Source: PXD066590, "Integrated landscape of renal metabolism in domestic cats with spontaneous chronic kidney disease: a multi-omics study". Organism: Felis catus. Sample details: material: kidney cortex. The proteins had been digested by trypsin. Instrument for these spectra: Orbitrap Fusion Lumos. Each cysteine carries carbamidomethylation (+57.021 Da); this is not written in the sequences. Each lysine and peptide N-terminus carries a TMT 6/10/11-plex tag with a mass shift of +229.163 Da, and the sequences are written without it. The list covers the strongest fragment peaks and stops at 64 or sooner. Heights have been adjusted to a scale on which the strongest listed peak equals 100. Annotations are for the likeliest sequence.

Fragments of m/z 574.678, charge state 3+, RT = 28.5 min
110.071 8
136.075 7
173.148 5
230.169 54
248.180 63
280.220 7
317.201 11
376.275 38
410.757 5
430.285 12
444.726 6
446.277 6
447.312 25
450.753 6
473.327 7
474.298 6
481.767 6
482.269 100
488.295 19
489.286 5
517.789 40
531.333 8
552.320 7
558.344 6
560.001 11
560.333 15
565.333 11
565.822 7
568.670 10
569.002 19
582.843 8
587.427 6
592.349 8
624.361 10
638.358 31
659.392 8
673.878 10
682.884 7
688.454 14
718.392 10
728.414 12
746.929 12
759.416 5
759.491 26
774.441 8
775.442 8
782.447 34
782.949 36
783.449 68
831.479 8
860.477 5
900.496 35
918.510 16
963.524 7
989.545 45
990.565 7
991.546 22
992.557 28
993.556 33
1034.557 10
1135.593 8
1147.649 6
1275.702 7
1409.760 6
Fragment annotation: 376.275 (y1) | 447.312 (y2) | 688.454 (y4) | 759.491 (y5) | 1135.593 (y8) | 587.427 (b1) | 963.524 (b4) | 482.269 (b4^2) | 517.789 (b5^2) | 1147.649 (b6) | 1275.702 (b7) | 638.358 (b7^2) | 673.878 (b8^2) | 430.285 (y2-17) | 558.344 (y3-17) | 831.479 (b3-17) | 565.822 (b6-17^2) | 568.670 (p-18^3) | 569.002 (p-17^3) | 230.169 (tag ion)
ID: KTCDALQAK (confidence 0.99)
Molecular formula: C66[13C]12H135N16[15N]3O21S; Cleavages seen: 6 of 8; Species: Felis catus; Observed mass: 1721.012 Da